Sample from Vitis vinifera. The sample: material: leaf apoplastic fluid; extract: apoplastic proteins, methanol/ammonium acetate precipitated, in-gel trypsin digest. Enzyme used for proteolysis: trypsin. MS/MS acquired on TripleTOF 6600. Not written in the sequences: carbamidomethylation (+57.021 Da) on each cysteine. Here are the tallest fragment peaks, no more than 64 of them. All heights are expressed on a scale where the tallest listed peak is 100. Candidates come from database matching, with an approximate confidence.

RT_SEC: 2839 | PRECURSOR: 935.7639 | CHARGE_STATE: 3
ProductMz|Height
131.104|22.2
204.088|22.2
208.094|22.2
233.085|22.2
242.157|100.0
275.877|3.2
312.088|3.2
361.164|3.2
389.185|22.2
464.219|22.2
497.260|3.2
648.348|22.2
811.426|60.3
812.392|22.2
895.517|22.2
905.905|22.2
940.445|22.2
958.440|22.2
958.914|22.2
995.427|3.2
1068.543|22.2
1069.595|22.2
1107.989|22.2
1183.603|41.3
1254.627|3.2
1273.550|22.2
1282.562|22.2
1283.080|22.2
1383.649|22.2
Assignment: IQYSVNWSEEGEEADKEYMTQIR
Confidence: 0.90
PTMs: none
Calculated monoisotopic mass: 2804.2599 Da
Mass error: +3.5 ppm
Stretches of unproven order: I1-Q2, Y3-V5, N6-E12, M19-R23
Identified fragments: 242.157 is b2, 464.219 is int. YSVN, 648.348 is y5, 811.426 is y6, 905.905 is y15-17^2, 940.445 is y7, 1068.543 is y8, 1107.989 is y18^2, 1183.603 is y9, 1254.627 is y10, 1273.550 is y21-18^2, 1282.562 is y21^2, 1283.080 is y21^2+i, 1383.649 is y11